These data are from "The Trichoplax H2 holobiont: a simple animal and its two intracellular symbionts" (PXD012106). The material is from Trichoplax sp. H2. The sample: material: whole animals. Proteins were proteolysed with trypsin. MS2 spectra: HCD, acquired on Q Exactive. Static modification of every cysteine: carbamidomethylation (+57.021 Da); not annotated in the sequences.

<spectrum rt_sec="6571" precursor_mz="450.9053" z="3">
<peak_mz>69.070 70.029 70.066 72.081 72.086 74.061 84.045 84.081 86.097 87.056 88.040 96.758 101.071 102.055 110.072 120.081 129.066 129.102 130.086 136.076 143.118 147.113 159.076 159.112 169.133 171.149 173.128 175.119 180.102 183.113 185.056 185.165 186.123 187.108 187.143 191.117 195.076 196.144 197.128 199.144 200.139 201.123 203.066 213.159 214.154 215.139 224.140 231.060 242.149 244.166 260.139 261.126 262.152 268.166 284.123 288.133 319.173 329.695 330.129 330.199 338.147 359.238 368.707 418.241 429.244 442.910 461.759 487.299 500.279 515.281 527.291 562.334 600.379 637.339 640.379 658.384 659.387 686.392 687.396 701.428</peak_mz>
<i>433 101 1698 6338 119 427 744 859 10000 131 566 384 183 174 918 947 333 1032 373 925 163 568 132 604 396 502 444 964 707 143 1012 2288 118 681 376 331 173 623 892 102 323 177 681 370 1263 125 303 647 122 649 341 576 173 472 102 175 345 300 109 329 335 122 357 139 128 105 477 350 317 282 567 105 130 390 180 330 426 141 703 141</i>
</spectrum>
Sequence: DDVVSVVHAANPK
Chance of being right: 99%
Mods: none; Elemental formula: C58H95N17O20; Calculated mass: 1349.6939 Da; Precursor error: +0.1 ppm; Matched intensity: 33%; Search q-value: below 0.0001; Measured neutral mass: 1349.694 Da; Order not fixed by the main ion series: A10-N11
Matched peaks: y1 147.113; y1^2+ 74.061; y2 244.166; y4 429.244; y5 500.279; y6 637.339; y6^2+ 319.173; y7^2+ 368.707; y8^2+ 418.241; y9^2+ 461.759; b2 231.060; b3 330.129; y1-H2O 129.102; y1-NH3 130.086; a1 88.040; a2 203.066; imm. P 70.066; imm. V 72.081; imm. K-NH3 84.081; imm. N 87.056; imm. H 110.072
Probable second peptide in the scan: ISTLQLAR, 2+, precursor 451.28. Ions: y1 175.119; b2 201.123; y3 359.238; y4 487.299; y5 600.379; y6 701.428